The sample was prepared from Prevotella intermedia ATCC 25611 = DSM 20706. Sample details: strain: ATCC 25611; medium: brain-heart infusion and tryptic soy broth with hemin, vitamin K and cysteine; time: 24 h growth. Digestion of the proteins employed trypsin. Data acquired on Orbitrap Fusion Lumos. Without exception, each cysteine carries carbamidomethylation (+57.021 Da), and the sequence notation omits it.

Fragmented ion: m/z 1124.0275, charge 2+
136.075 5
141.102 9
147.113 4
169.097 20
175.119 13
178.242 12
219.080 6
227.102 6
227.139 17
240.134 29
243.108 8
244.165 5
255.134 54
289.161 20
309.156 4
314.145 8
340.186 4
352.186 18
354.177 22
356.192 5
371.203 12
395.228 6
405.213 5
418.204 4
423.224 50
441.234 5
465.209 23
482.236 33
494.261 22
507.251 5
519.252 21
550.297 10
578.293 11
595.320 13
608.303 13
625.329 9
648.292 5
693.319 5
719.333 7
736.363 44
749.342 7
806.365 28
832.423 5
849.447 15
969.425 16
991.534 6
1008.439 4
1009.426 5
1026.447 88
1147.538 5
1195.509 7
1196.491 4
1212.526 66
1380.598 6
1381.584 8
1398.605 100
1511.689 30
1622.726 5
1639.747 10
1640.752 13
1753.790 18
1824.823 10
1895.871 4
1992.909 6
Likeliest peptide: (+26)-IDPAANQIWWGYGTETENR (90%)
Modifications: an acetaldehyde adduct on the N-terminus | Monoisotopic mass: 2246.0392 Da | Cleavages seen: 17 of 18 | Measured neutral mass: 2246.040 Da | Stretches of unproven order: I1-D2
Fragment assignments:
136.075 5 Imm-Y
141.102 9 int(PA-CO)
147.113 4 none
169.097 20 int(PA)
175.119 13 y1
178.242 12 none
219.080 6 none
227.102 6 none
227.139 17 a2
240.134 29 int(PAA)
243.108 8 int(NQ)
244.165 5 none
255.134 54 b2
289.161 20 y2
309.156 4 none
314.145 8 int(ANQ)
340.186 4 none
352.186 18 b3
354.177 22 int(PAAN)
356.192 5 int(NQI)
371.203 12 none
395.228 6 a4
405.213 5 b4-H2O
418.204 4 y3
423.224 50 b4
441.234 5 none
465.209 23 none
482.236 33 int(PAANQ)
494.261 22 b5
507.251 5 none
519.252 21 y4
550.297 10 none
578.293 11 none
595.320 13 int(PAANQI)
608.303 13 b6
625.329 9 none
648.292 5 y5
693.319 5 none
719.333 7 b7-NH3
736.363 44 b7
749.342 7 y6
806.365 28 y7
832.423 5 b8-NH3
849.447 15 b8
969.425 16 y8
991.534 6 none
1008.439 4 y9-H2O
1009.426 5 y9-NH3
1026.447 88 y9
1147.538 5 none
1195.509 7 y10-NH3
1196.491 4 none
1212.526 66 y10
1380.598 6 y11-H2O
1381.584 8 y11-NH3
1398.605 100 y11
1511.689 30 y12
1622.726 5 y13-NH3
1639.747 10 y13
1640.752 13 y13 M+1
1753.790 18 y14
1824.823 10 y15
1895.871 4 y16
1992.909 6 y17